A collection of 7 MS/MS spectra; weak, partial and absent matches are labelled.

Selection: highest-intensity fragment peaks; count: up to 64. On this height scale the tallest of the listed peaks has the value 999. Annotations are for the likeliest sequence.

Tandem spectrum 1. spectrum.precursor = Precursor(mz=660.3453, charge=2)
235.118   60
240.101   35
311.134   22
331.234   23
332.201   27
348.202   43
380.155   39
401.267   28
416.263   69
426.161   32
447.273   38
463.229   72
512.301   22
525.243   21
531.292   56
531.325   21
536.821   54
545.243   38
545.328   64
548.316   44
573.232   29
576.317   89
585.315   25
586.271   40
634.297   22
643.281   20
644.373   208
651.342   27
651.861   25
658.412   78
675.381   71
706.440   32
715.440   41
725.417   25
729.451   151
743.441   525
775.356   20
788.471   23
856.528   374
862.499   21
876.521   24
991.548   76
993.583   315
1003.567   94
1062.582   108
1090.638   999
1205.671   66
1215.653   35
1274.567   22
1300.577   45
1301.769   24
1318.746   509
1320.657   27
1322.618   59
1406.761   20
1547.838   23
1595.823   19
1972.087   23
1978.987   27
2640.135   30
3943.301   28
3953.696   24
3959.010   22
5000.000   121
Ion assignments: b3-H2O = 311.134 | y3 = 331.234 | b4-H2O = 426.161 | y5 = 545.328 | b5-H2O = 573.232 | precursor-H2O++ = 651.342 | y6 = 658.412 | y7 = 729.451 | b7 = 775.356 | y8 = 876.521 | y9 = 991.548 | y10 = 1062.582
Proposed peptide: EQADFAIE[Methyl]ALAK
Estimated probability: 20%
Close rivals: EQADFALE[Methyl]ALAK [20%]; other [60%]

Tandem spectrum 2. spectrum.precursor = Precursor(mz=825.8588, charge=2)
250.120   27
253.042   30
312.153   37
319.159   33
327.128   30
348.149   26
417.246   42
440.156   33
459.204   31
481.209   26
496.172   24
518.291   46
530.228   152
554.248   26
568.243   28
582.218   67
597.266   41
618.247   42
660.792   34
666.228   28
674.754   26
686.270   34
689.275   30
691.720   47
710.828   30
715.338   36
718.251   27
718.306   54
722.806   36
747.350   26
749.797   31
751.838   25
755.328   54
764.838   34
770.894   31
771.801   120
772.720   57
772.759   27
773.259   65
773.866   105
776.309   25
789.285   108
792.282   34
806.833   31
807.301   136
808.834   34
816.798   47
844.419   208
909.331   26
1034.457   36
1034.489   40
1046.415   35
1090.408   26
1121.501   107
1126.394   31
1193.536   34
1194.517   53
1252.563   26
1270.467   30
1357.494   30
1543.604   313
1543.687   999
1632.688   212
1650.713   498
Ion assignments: none
Proposed peptide: unidentified

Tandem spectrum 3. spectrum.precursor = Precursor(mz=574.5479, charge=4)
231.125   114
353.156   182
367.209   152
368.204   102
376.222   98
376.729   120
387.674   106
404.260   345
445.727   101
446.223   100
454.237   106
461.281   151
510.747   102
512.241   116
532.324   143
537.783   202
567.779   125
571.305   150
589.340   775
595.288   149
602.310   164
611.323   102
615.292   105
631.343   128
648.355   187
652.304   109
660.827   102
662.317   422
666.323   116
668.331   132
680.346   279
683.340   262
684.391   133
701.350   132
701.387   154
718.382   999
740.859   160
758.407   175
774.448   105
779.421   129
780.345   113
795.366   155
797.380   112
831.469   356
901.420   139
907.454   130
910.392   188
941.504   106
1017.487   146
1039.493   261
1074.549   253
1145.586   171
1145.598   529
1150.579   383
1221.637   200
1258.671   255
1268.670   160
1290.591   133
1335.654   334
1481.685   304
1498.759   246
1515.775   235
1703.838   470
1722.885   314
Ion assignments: internal HSQ = 353.156 | b8-H2O++ = 445.727 | b12+++ = 446.223 | y3 = 461.281 | b9-NH3++ = 510.747 | y8++ = 537.783 | y4 = 589.340 | b11-H2O++ = 602.310 | b6 = 680.346 | y5-NH3 = 701.350 | y5 = 718.382 | b7 = 779.421 | y6 = 831.469 | y7-H2O = 941.504 | y8 = 1074.549 | y9 = 1145.586 | b10 = 1150.579 | y10 = 1258.671 | y12-H2O = 1498.759
Proposed peptide: QKHSQAVEELADQLEQTK[Carbamidomethyl]R
Estimated probability: 60%
Close rivals: QKHSQAVEELADQLE[Carbamidomethyl]QTKR [10%]; other [30%]

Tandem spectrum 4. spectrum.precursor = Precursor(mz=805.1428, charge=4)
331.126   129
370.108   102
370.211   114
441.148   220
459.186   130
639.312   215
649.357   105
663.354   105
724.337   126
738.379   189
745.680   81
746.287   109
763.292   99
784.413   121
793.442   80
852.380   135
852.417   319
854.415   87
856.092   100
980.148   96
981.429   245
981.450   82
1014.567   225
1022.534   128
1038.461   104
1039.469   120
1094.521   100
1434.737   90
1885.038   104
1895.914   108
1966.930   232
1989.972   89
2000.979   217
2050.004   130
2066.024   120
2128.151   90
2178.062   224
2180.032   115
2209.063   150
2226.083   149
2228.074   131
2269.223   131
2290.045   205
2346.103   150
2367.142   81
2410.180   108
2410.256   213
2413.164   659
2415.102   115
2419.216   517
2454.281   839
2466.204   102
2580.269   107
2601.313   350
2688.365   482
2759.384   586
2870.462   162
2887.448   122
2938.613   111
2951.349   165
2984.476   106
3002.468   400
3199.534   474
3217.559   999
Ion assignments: b3 = 331.126 | b4 = 459.186 | y5 = 639.312 | y6 = 738.379 | b7-H2O = 746.287 | y7 = 852.417 | y9 = 1022.534 | y16 = 1885.038 | y19 = 2128.151 | y22 = 2454.281 | y23 = 2601.313 | y24 = 2688.365 | y25 = 2759.384 | y26 = 2887.448 | y27-H2O = 2984.476 | y27 = 3002.468 | precursor = 3217.559
Proposed peptide: NTDQASM[Oxidation]PDNTAAQKVSH[Carbamidomethyl]LLGINVTDFTR
Estimated probability: 25%
Close rivals: NTDQASM[Oxidation]PDNTAAQK[Carbamidomethyl]VSHLLGINVTDFTR [10%]; other [65%]

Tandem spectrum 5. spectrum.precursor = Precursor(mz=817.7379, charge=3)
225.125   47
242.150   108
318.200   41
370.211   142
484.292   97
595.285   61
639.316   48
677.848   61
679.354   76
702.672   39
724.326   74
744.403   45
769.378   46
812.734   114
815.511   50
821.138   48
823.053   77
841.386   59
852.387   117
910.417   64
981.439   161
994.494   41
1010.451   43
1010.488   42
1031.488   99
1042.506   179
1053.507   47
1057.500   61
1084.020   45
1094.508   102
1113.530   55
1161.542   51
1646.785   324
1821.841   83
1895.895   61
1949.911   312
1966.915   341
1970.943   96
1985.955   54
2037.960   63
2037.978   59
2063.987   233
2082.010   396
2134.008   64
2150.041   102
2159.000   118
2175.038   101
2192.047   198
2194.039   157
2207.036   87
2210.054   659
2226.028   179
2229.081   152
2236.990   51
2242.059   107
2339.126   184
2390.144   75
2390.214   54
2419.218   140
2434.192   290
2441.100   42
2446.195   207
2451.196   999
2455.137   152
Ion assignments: b2-NH3 = 225.125 | b2 = 242.150 | b3 = 370.211 | y4 = 595.285 | y5 = 724.326 | b6 = 744.403 | y6 = 852.387 | y7 = 981.439 | y8 = 1094.508 | y14 = 1821.841 | b16 = 1985.955 | y16-H2O = 2063.987 | y16 = 2082.010 | y17-H2O = 2192.047 | y17 = 2210.054 | precursor = 2451.196
Proposed peptide: LQQLFNHT[Dehydrated]M[Oxidation]FVLEQEEYQR
Estimated probability: 85%
Close rivals: other [15%]
Molecular formula: C110H163N29O33S
Explained intensity: 41%
Protein: Myosin-14 (Myh14, Q6URW6)

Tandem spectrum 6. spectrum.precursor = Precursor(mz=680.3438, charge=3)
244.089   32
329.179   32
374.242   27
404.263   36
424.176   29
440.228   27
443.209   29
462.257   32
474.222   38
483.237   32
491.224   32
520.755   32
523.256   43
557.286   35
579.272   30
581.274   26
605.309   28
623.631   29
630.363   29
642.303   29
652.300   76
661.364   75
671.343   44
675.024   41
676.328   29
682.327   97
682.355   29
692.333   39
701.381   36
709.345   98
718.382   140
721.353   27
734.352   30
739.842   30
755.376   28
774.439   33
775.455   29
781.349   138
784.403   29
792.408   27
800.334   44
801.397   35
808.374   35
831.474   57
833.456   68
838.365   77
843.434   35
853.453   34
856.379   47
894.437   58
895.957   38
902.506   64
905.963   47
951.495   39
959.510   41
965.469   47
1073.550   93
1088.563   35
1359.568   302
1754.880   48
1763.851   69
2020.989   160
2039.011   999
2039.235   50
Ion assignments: y3 = 404.263 | b9++ = 483.237 | b5 = 523.256 | b6 = 652.300 | y5 = 661.364 | y6 = 774.439 | b7 = 781.349 | b8 = 894.437 | y7 = 902.506 | y16++ = 951.495 | b9 = 965.469 | precursor = 2039.011
Proposed peptide: HSQAVEELAD[Carbamidomethyl]QLEQTKR
Estimated probability: 70%
Close rivals: other [30%]

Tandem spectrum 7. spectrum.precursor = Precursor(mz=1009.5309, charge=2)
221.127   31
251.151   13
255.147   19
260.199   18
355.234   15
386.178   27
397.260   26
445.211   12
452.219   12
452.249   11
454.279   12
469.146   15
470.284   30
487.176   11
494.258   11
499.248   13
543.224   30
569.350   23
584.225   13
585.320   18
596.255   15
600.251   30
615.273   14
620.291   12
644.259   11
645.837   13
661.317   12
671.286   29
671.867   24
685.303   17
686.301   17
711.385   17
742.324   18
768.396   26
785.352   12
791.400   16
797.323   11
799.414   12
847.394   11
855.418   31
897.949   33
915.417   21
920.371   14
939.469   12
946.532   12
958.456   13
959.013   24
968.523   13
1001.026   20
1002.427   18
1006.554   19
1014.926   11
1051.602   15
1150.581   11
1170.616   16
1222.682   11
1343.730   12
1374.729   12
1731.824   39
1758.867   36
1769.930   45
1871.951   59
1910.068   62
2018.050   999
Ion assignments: a2 = 221.127 | y2 = 260.199 | b3 = 386.178 | y3 = 454.279 | b11-NH3++ = 645.837 | y6 = 711.385 | y7 = 768.396 | b6-H2O = 791.400 | y8 = 855.418 | y16++ = 959.013 | y9 = 968.523 | precursor-NH3++ = 1001.026 | b15 = 1758.867 | y15 = 1769.930 | b16 = 1871.951 | precursor = 2018.050
Proposed peptide: TFHIFYQLLSGAGEH[Carbamidomethyl]LK
Estimated probability: 65%
Close rivals: TFHIFYQLLSGAGE[Carbamidomethyl]HLK [10%]; other [25%]

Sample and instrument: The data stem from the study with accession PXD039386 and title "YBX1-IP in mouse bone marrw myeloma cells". The sample under study is from Mus musculus. Cell lysis, YBX1 immunoprecipitation, SDS-PAGE, in-gel reduction (DTT), alkylation (iodoacetamide) and trypsin digestion, peptide extraction with acetonitrile/formic acid; LC-MS/MS on Q Exactive HF. Sample conditions: material: bone marrow myeloma cells; treatment: immunoprecipitation with anti-YBX1 antibody; extract: YBX1 immunoprecipitate, in-gel trypsin digest. Proteolysis was carried out with trypsin. The fragmentation method was CID, and the measurements were made on Q Exactive HF.